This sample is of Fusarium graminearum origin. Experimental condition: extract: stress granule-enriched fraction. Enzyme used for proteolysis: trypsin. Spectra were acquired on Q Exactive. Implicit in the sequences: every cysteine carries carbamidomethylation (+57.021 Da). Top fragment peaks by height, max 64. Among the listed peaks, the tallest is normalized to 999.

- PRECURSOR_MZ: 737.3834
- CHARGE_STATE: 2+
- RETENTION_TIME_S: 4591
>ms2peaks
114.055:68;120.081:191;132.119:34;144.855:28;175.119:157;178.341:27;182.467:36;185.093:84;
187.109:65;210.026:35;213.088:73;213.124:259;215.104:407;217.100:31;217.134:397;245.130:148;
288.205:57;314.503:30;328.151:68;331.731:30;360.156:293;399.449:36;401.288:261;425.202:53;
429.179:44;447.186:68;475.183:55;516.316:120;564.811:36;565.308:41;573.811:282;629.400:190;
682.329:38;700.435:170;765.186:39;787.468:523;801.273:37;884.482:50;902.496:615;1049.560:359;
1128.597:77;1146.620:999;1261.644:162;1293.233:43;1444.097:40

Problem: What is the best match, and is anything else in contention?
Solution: [Acetyl]-AVDPFDSALDLLR, probability 99%

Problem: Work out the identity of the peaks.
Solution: 1146.62: y(10) | 902.50: y(8) | 787.47: y(7) | 215.10: internal-VD | 217.13: internal-PF-CO | 1049.56: y(9) | 360.16: internal-DPF | 573.81: y(10)++ | 401.29: y(3) | 213.12: b(2) | 120.08: immonium F | 629.40: y(5) | 700.44: y(6) | 1261.64: y(11) | 175.12: y(1) | 245.13: internal-PF | 516.32: y(4) | 185.09: internal-DP-CO | 1128.60: y(10)-H2O | 213.09: internal-DP | 114.06: b(1) | 447.19: internal-PFDS | 328.15: b(3) | 187.11: internal-VD-CO | 288.21: y(2) | 475.18: internal-DPFD | 425.20: b(4) | 884.48: y(8)-H2O | 565.31: y(10)-H2O++ isotope | 564.81: y(10)-H2O++

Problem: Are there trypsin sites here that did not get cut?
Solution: There are none.

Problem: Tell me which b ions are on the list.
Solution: b1, b2, b3 and b4.